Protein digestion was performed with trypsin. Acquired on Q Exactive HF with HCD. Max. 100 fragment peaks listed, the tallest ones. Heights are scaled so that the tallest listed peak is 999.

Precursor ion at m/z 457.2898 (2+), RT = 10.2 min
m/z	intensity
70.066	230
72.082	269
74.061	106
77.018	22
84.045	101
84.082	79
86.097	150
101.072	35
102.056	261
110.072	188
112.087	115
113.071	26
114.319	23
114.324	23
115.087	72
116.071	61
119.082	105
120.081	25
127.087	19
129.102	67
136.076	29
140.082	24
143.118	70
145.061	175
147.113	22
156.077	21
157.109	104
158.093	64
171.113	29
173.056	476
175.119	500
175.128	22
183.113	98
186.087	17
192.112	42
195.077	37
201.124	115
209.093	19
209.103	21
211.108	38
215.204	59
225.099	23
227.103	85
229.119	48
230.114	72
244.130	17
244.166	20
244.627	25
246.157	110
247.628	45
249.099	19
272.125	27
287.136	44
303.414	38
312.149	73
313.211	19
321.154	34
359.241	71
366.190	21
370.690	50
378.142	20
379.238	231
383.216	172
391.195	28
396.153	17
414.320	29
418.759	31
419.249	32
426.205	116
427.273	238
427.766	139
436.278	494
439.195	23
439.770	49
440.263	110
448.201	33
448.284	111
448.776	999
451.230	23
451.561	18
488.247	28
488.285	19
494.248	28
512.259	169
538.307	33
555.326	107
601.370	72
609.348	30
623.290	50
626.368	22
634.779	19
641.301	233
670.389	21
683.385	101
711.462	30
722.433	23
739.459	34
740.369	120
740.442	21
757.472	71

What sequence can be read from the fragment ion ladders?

The precursor appears at m/z 457.2898 with charge 2+; its neutral mass is 912.565 Da.

Series: y; read from: C-terminus; start: water plus a proton (19.018):
y1 175.119: +156.101 = R
y3 359.241: +184.122 = tentatively A + L/I, order unknown
y4 488.285: +129.044 = E
y5 601.370: +113.085 = L/I
y6 757.472: +156.102 = R
Interval from the last y ion to the full peptide (MH+): 156.10 = R

b ladder from the N-terminus, baseline proton = 1.007:
b2 313.211: +312.204 = tentatively R + R
b? 626.368: +313.157 = a stretch that the mass alone does not identify
b? 739.459: +113.091 = L/I
Between the last b ion and the whole peptide (MH+ - H2O): 156.10 = R

Between the cleavages of b 626.368 and y 359.241, by the precursor mass: 71.03 = A

The matching sequence is RRLEAIR, which has a calculated mass of 912.562 Da. Telling L from I takes more than these masses.

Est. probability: 98%
Ions assigned: 84.045: imm E-H2O, 86.097: imm L/I, 102.056: imm E, 112.087: imm R-NH3, 157.109: y(1)-H2O, 158.093: y(1)-NH3, 175.119: y(1), 313.211: b(2), 359.241: y(3), 379.238: y(6)²⁺, 448.284: prec-H2O²⁺, 448.776: prec-NH3²⁺, 488.285: y(4), 538.307: b(4)-NH3, 601.370: y(5), 609.348: b(5)-NH3, 626.368: b(5), 711.462: a(6), 722.433: b(6)-NH3, 739.459: b(6), 740.442: y(6)-NH3, 757.472: y(6)